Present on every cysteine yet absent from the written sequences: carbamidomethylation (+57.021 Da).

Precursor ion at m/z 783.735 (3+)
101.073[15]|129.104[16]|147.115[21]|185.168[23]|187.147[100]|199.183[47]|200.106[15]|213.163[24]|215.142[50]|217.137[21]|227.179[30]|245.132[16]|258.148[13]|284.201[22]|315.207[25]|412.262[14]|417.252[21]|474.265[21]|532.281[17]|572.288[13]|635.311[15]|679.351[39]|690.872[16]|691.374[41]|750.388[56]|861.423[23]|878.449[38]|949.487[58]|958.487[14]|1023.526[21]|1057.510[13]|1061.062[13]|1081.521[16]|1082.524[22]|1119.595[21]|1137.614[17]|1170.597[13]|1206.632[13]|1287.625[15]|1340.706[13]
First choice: TIEDKEEINASGLAQAFDNGVK (confident)
Modified residues: none
Theoretical neutral mass: 2348.1496 Da
Bonds covered: 12 of 21
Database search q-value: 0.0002
Measured neutral mass: 2348.183 Da
Peak labels:
* 101.073 = immonium Q
* 129.104 = y1-H2O
* 147.115 = y1
* 187.147 = a2
* 200.106 = AQ internal
* 215.142 = b2
* 258.148 = KE internal
* 417.252 = y4
* 532.281 = y5
* 572.288 = b10^2+
* 635.311 = b12-H2O^2+
* 679.351 = y6
* 750.388 = y7
* 861.423 = y8-NH3
* 878.449 = y8
* 949.487 = y9
* 958.487 = b8
* 1119.595 = y11
* 1206.632 = y12
* 1287.625 = b12
Probable co-eluting peptide: IIGLLEQQEMPAPK, 2+, precursor 783.94. Ions: b2 227.179, b3 284.201, y3 315.207, y4 412.262, y9 1057.510, y10 1170.597, y12 1340.706

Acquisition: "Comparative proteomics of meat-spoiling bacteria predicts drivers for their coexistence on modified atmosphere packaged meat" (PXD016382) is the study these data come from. Digest: trypsin. Fragmentation was carried out by HCD, with Q Exactive HF-X as the instrument.